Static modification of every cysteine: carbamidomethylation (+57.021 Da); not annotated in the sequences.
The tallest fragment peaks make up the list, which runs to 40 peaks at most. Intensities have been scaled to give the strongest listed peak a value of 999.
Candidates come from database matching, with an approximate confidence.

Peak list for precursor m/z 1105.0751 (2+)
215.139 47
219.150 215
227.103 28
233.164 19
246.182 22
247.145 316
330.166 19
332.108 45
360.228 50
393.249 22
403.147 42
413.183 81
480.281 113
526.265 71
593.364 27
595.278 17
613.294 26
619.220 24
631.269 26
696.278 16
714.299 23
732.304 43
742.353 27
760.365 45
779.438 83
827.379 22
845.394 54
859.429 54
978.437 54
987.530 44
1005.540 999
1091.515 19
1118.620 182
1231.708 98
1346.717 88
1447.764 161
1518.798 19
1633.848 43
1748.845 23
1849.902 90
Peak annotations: y2 246.182; y3 393.249; y4 480.281; y5 593.364; y6 779.438; y8 1005.540; y9 1118.620; y10 1231.708; y11 1346.717; y12 1447.764; y13 1518.798; y14 1633.848; y15 1748.845; y16 1849.902; b2 247.145; b3 360.228; b9 978.437; b10 1091.515; y8-18 987.530; b8-18 845.394; a2 219.150; internal-IT 215.139; internal-PE 227.103; internal-ITD 330.166; internal-TDD 332.108; internal-TDDA 403.147; internal-PEW 413.183; internal-IPEW 526.265; internal-PEWLS 613.294; internal-PEWLSF 760.365
Candidate: VFITDDATDLIPEWLSFVK 99%
Mass error: +0.1 ppm
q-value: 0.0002

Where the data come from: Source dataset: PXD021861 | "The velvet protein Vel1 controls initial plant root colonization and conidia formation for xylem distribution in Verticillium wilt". Sample from Verticillium dahliae JR2. Recorded for this sample: strain: JR2; material: mycelium; medium: potato dextrose medium; time: 72 h growth; extract: GFP-Trap affinity pull-down. Enzymatic digestion was performed using trypsin. The instrument used was Q Exactive HF. The peak lists were processed by MaxQuant, which moves fragments of known charge to their 1+ m/z.